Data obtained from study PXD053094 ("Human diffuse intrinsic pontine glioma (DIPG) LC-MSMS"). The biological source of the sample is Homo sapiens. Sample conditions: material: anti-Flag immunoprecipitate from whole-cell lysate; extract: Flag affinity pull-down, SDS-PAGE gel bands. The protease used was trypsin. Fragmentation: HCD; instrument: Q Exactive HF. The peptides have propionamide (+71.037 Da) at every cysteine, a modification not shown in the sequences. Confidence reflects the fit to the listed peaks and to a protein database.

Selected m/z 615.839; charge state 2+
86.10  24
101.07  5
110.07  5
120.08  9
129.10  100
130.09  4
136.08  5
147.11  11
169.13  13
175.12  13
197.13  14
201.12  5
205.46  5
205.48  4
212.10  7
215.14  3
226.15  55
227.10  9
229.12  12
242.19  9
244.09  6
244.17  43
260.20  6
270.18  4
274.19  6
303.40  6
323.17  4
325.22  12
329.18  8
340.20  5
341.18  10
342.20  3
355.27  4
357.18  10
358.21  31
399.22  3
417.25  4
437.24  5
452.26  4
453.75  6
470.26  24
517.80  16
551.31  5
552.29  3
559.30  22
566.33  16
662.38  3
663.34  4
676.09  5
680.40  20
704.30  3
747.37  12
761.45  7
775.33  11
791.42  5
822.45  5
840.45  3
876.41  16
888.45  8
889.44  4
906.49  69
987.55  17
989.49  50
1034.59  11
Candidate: IKLESQDLER
Confidence: near certain
Other contenders: -
Modified residues: none; Calculated monoisotopic mass: 1229.6616 Da; Explained intensity: 19%; Bonds covered: 6 of 9; Order taken from the database: S5-D7, L8-E9
Fragment assignments: 989.49 -> y8; 86.10 -> imm. L/I; 559.30 -> y9 2+; 876.41 -> y7; 175.12 -> y1; 747.37 -> y6; 242.19 -> b2; 101.07 -> imm. Q; 355.27 -> b3; 417.25 -> y3